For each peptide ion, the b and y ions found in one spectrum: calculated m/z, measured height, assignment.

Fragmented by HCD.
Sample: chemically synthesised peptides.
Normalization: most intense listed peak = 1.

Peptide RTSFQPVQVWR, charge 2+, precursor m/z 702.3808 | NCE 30
175.12 | 1.000 (y1)
258.16 | 0.038 (b2)
345.19 | 0.040 (b3)
359.19 | 0.032 (b6(2+))
361.20 | 0.132 (y2)
408.72 | 0.054 (b7(2+))
460.27 | 0.054 (y3)
472.75 | 0.153 (b8(2+))
492.26 | 0.039 (b4)
522.29 | 0.050 (b9(2+))
588.33 | 0.049 (y4)
615.32 | 0.031 (b10(2+))
620.32 | 0.535 (b5)
784.45 | 0.418 (y6)
816.44 | 0.226 (b7)
912.51 | 0.106 (y7)
944.49 | 0.363 (b8)
1043.56 | 0.572 (b9)
1059.57 | 0.077 (y8)
1146.61 | 0.240 (y9)
1229.64 | 0.567 (b10)
1247.65 | 0.436 (y10)

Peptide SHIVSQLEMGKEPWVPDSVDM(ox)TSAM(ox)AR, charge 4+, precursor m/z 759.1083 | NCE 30
175.12 | 0.131 (y1)
225.10 | 0.974 (b2)
246.16 | 0.063 (y2)
338.18 | 0.847 (b3)
393.19 | 0.118 (y3)
400.18 | 0.053 (y7(2+))
437.25 | 0.478 (b4)
447.74 | 0.060 (b8(2+))
457.69 | 0.049 (y8(2+))
464.23 | 0.259 (y4)
507.22 | 0.048 (y9(2+))
524.28 | 0.050 (b5)
551.26 | 0.741 (y5)
652.31 | 0.724 (y6)
656.78 | 0.975 (y12(2+))
670.34 | 0.287 (b12(2+))
706.31 | 0.038 (y13(2+))
718.86 | 0.304 (b13(2+))
765.43 | 0.433 (b7)
799.34 | 0.323 (y7)
799.35 | 0.323 (y14(2+))
811.90 | 0.486 (b14(2+))
861.44 | 1.000 (b15(2+))
894.47 | 0.458 (b8)
914.37 | 0.788 (y8)
1025.51 | 0.325 (b9)
1082.53 | 0.154 (b10)
1100.47 | 0.116 (y10)
1215.50 | 0.052 (y11)
1285.60 | 0.124 (b23(2+))
1312.55 | 0.261 (y12)
1339.67 | 0.195 (b12)

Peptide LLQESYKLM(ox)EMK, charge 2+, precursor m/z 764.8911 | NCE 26
147.11 | 0.248 (y1)
227.18 | 0.291 (b2)
278.15 | 0.354 (y2)
355.23 | 0.260 (b3)
484.28 | 0.095 (b4)
523.26 | 0.504 (y8(2+))
651.81 | 1.000 (y10(2+))
667.32 | 0.130 (y5)
708.35 | 0.464 (y11(2+))
795.41 | 0.246 (y6)
958.47 | 0.215 (y7)
1045.51 | 0.366 (y8)
1174.55 | 0.285 (y9)
1302.61 | 0.244 (y10)

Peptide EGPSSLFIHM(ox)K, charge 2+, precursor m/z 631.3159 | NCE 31
147.11 | 0.157 (y1)
187.07 | 0.065 (b2)
284.12 | 0.045 (b3)
294.15 | 0.586 (y2)
371.16 | 0.024 (b4)
402.73 | 0.030 (y6(2+))
431.21 | 0.868 (y3)
446.24 | 0.076 (y7(2+))
458.19 | 0.028 (b5)
489.76 | 0.051 (y8(2+))
538.28 | 1.000 (y9(2+))
544.29 | 0.425 (y4)
566.79 | 0.387 (y10(2+))
571.27 | 0.056 (b6)
691.36 | 0.941 (y5)
718.34 | 0.047 (b7)
804.44 | 0.481 (y6)
831.42 | 0.031 (b8)
891.48 | 0.536 (y7)
968.48 | 0.058 (b9)
978.51 | 0.371 (y8)
1075.56 | 0.095 (y9)
1115.52 | 0.039 (b10)

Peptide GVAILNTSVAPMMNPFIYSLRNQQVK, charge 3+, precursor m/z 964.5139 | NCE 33
147.11 | 0.077 (y1)
157.10 | 0.291 (b2)
228.13 | 1.000 (b3)
341.22 | 0.493 (b4)
454.30 | 0.078 (b5)
568.31 | 0.060 (y9(2+))
746.92 | 0.144 (y12(2+))
772.44 | 0.051 (y6)
803.94 | 0.151 (y13(2+))
869.46 | 0.108 (y14(2+))
972.56 | 0.182 (y8)
983.51 | 0.952 (y16(2+))
1019.02 | 0.635 (y17(2+))
1068.56 | 0.097 (y18(2+))
1112.07 | 0.117 (y19(2+))
1135.62 | 0.317 (y9)
1162.60 | 0.148 (y20(2+))
1219.62 | 0.154 (y21(2+))
1248.71 | 0.133 (y10)
1276.16 | 0.083 (y22(2+))
1395.77 | 0.082 (y11)
1492.83 | 0.615 (y12)
1606.87 | 0.187 (y13)
1966.00 | 0.114 (y16)

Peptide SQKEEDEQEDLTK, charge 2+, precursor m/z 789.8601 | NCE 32
147.11 | 0.263 (y1)
216.10 | 0.721 (b2)
248.16 | 0.437 (y2)
344.19 | 0.127 (b3)
361.24 | 0.263 (y3)
423.68 | 0.010 (b7(2+))
473.24 | 0.338 (b4)
476.27 | 0.231 (y4)
552.23 | 0.022 (b9(2+))
602.28 | 0.131 (b5)
605.31 | 0.142 (y5)
609.74 | 0.074 (b10(2+))
682.31 | 1.000 (y11(2+))
716.81 | 0.029 (b12(2+))
717.30 | 0.144 (b6)
733.37 | 0.114 (y6)
746.34 | 0.035 (y12(2+))
846.35 | 0.058 (b7)
862.42 | 0.260 (y7)
974.41 | 0.034 (b8)
977.44 | 0.288 (y8)
1103.45 | 0.037 (b9)
1106.48 | 0.475 (y9)
1218.48 | 0.209 (b10)
1235.53 | 0.701 (y10)
1331.56 | 0.056 (b11)
1363.62 | 0.402 (y11)
1432.61 | 0.029 (b12)

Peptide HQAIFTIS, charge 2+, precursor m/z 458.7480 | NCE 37
106.05 | 0.040 (y1)
110.07 | 0.481 (immonium H)
219.13 | 0.129 (y2)
225.63 | 0.012 (b4(2+))
266.12 | 0.999 (b2)
337.16 | 0.694 (b3)
349.68 | 0.036 (b6(2+))
406.23 | 0.010 (b7(2+))
450.25 | 1.000 (b4)
597.31 | 0.342 (b5)
698.36 | 0.111 (b6)

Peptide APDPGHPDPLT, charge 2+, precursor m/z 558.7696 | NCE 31
120.07 | 0.434 (y1)
169.10 | 0.430 (b2)
233.15 | 0.112 (y2)
284.12 | 0.891 (b3)
288.13 | 0.009 (b6(2+))
330.20 | 0.798 (y3)
336.66 | 0.015 (b7(2+))
381.18 | 0.029 (b4)
394.17 | 0.501 (b8(2+))
417.21 | 0.073 (y8(2+))
438.20 | 0.024 (b5)
442.70 | 0.615 (b9(2+))
445.23 | 0.055 (y4)
474.72 | 0.006 (y9(2+))
499.24 | 0.373 (b10(2+))
523.25 | 0.738 (y10(2+))
542.28 | 0.411 (y5)
575.26 | 0.456 (b6)
672.31 | 0.078 (b7)
679.34 | 0.052 (y6)
736.36 | 0.053 (y7)
787.34 | 0.609 (b8)
833.42 | 1.000 (y8)
884.39 | 0.154 (b9)
948.44 | 0.286 (y9)
997.47 | 0.182 (b10)
1045.49 | 0.040 (y10)

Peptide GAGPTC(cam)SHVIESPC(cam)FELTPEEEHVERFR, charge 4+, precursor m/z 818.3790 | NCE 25
129.07 | 0.089 (b2)
175.12 | 0.039 (y1)
186.09 | 0.045 (b3)
283.14 | 0.017 (b4)
384.66 | 0.026 (b8(2+))
434.19 | 0.025 (b9(2+))
443.22 | 0.029 (y10(3+))
478.29 | 0.022 (y3)
486.75 | 0.044 (y7(2+))
490.73 | 0.035 (b10(2+))
551.28 | 0.039 (y8(2+))
555.26 | 0.067 (b11(2+))
598.77 | 0.110 (b12(2+))
647.30 | 0.091 (b13(2+))
659.98 | 0.055 (y15(3+))
664.32 | 0.492 (y10(2+))
692.33 | 1.000 (y16(3+))
714.85 | 0.531 (y11(2+))
721.34 | 0.157 (y17(3+))
727.31 | 0.059 (b14(2+))
764.35 | 0.045 (y18(3+))
771.39 | 0.644 (y12(2+))
800.85 | 0.045 (b15(2+))
835.91 | 0.595 (y13(2+))
865.37 | 0.052 (b16(2+))
867.38 | 0.135 (b9)
909.44 | 0.901 (y14(2+))
963.11 | 0.029 (y23(3+))
980.46 | 0.137 (b10)
989.46 | 0.429 (y15(2+))
996.79 | 0.039 (y24(3+))
1029.14 | 0.113 (y25(3+))
1037.99 | 0.630 (y16(2+))
1081.50 | 0.189 (y17(2+))
1109.50 | 0.159 (b11)
1146.02 | 0.158 (y18(2+))
1196.54 | 0.290 (b12)
1202.57 | 0.092 (y19(2+))
1252.10 | 0.029 (y20(2+))

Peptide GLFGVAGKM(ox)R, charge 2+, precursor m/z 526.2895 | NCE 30
171.11 | 0.166 (b2)
175.12 | 0.052 (y1)
289.66 | 0.045 (y5(2+))
318.18 | 0.091 (b3)
322.15 | 0.031 (y2)
339.19 | 0.074 (y6(2+))
367.70 | 0.299 (y7(2+))
375.20 | 0.220 (b4)
441.24 | 1.000 (y8(2+))
450.25 | 0.031 (y3)
474.27 | 0.071 (b5)
497.78 | 0.056 (y9(2+))
507.27 | 0.297 (y4)
545.31 | 0.032 (b6)
578.31 | 0.644 (y5)
677.38 | 0.139 (y6)
734.40 | 0.539 (y7)
881.47 | 0.325 (y8)

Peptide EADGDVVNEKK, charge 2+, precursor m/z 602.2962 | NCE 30
147.11 | 0.367 (y1)
201.09 | 0.135 (b2)
275.21 | 0.451 (y2)
316.11 | 0.088 (b3)
358.72 | 0.135 (y6(2+))
444.74 | 0.358 (y8(2+))
502.26 | 0.576 (y9(2+))
518.29 | 0.680 (y4)
537.77 | 0.137 (y10(2+))
617.36 | 1.000 (y5)
716.43 | 0.659 (y6)
831.46 | 0.242 (y7)
888.48 | 0.595 (y8)
1003.51 | 0.794 (y9)